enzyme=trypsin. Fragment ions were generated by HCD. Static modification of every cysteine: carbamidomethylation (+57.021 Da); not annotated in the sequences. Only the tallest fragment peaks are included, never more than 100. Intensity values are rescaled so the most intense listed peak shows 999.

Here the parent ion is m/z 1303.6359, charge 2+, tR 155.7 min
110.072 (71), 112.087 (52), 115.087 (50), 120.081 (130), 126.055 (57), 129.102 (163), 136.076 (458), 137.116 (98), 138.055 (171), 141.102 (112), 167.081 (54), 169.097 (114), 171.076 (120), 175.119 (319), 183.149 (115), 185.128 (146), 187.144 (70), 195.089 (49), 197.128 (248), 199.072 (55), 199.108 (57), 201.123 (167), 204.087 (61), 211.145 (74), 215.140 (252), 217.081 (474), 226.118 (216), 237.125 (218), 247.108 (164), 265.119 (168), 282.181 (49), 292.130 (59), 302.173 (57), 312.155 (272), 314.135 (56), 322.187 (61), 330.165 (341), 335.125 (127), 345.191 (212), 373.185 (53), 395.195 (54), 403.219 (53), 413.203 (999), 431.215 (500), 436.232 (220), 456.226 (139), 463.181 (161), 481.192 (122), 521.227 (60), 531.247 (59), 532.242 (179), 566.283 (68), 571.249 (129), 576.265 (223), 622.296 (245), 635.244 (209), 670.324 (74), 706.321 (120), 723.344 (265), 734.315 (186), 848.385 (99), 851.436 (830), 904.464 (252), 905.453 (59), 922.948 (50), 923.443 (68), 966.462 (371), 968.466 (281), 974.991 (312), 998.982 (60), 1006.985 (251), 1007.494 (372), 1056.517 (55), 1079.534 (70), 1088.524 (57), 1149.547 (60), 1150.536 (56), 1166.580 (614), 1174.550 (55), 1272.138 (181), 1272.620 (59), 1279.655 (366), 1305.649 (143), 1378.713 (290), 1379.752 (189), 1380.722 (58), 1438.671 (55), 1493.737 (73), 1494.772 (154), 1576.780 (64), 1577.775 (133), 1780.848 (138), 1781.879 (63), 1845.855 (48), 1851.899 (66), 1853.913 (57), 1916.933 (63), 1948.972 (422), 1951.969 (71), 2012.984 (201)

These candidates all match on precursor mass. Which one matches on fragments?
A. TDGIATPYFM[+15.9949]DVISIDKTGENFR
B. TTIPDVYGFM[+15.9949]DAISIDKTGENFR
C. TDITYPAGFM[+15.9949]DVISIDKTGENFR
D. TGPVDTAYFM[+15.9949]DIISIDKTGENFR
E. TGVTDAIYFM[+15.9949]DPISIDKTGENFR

TDITYPAGFM[+15.9949]DVISIDKTGENFR, candidate C.

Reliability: secure
Assigned peaks: imm(R-NH3) = 112.087, imm(F) = 120.081, imm(Y) = 136.076, internal PA-CO = 141.102, internal PA = 169.097, y1 = 175.119, internal IT-CO = 187.144, internal IT-H2O = 197.128, b2-H2O = 199.072, internal IS = 201.123, internal IT = 215.140, b2 = 217.081, internal PAG = 226.118, internal TY-CO = 237.125, internal TY-H2O = 247.108, internal TY = 265.119, a3 = 302.173, b3-H2O = 312.155, y2 = 322.187, b3 = 330.165, internal PAGF = 373.185, a4 = 403.219, b4-H2O = 413.203, b4 = 431.215, y3 = 436.232, b5-H2O = 576.265, y5 = 622.296, y6-NH3 = 706.321, y6 = 723.344, y7 = 851.436, y16++ = 922.948, y16++ isotope = 923.443, b9 = 966.462, y18-CH4SO++ = 974.991, y18++ = 1006.985, y18++ isotope = 1007.494, y19-CH4SO++ = 1056.517, y9 = 1079.534, y19++ = 1088.524, y10-NH3 = 1149.547, y10 = 1166.580, y11 = 1279.655, y12 = 1378.713, y13 = 1493.737, b15-CH4SO = 1576.780, y18-CH4SO = 1948.972, y18 = 2012.984